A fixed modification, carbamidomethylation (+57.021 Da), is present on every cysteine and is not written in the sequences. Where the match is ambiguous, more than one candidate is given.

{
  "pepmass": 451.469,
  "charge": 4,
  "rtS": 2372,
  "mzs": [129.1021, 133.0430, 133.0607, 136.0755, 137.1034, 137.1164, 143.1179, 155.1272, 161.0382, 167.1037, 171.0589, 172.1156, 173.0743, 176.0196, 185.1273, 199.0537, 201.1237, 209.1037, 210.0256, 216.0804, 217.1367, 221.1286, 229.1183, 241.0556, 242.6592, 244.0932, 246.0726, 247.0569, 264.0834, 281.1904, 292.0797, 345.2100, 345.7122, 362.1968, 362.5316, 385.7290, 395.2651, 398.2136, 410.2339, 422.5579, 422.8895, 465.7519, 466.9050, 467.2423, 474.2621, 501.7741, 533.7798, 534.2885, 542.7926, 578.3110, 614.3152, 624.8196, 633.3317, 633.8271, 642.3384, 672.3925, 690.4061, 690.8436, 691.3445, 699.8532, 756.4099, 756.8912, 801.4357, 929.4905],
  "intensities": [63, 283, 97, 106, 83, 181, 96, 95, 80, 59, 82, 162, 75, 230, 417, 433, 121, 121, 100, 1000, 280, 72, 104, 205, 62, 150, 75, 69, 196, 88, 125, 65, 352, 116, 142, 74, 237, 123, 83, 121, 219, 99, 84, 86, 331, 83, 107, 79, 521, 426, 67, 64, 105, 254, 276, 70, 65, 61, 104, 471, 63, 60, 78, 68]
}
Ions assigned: y1+ (185.1273); y3+ (395.2651); y4++ (281.1904); y5++ (345.7122); y6++ (410.2339); y7++ (474.2621); y8++ (542.7926); y8+++ (362.1968); y9++ (578.3110); y10++ (642.3384); y11++ (699.8532); y11+++ (466.9050); b2+ (292.0797); y7-NH3++ (465.7519); y10-H2O++ (633.3317); y10-NH3++ (633.8271); y11-H2O++ (690.8436); y11-NH3++ (691.3445); a1+ (133.0430); a2+ (264.0834); int(ID-CO) (201.1237); int(AH) (209.1037); int(ID) (229.1183); int(DQ) (244.0932); y8+++ isotope (362.5316); y11+++ isotope (467.2423)
Match: CMIDQAHQEER(+10.01)PIR(+10.01) (prob. 99%)
Modifications: a heavy SILAC label on R11 and a heavy SILAC label on R14 | Formula: C60[13C]12H119N17[15N]8O24S2 | Calculated mass: 1801.8467 Da | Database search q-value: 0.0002 | Protein's organism: Homo sapiens

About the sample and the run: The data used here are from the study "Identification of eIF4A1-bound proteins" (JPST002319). The biological source of the sample is Homo sapiens. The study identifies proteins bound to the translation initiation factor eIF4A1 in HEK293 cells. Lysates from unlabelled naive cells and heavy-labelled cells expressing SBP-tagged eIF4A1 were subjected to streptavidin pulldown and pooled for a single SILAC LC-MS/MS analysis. Protein cleavage by trypsin. Data were collected on Q Exactive.